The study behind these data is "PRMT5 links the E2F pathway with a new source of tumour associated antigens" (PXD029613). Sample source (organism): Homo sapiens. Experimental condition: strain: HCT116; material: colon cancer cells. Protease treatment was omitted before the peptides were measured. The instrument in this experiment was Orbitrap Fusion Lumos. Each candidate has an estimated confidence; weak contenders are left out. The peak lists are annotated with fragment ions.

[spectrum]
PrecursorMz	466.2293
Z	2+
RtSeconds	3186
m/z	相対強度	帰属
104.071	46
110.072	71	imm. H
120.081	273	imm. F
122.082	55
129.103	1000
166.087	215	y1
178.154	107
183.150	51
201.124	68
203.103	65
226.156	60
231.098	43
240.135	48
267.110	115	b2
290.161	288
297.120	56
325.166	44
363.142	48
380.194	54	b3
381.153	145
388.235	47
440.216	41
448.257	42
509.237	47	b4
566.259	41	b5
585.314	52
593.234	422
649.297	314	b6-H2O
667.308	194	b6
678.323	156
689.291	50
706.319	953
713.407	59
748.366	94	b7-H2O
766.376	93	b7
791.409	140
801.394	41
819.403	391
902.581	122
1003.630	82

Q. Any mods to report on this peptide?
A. Nope.

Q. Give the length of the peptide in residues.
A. Its length is 8 residues.

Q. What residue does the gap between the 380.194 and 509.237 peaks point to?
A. With a residue mass of 129.043, glutamate (E) matches the gap of 129.043.

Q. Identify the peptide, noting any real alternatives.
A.
* HEIEGTVF (0.99)

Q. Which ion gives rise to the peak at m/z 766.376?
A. That peak, m/z 766.376, is b7: the first 7 residues (HEIEGTV), charge 1+.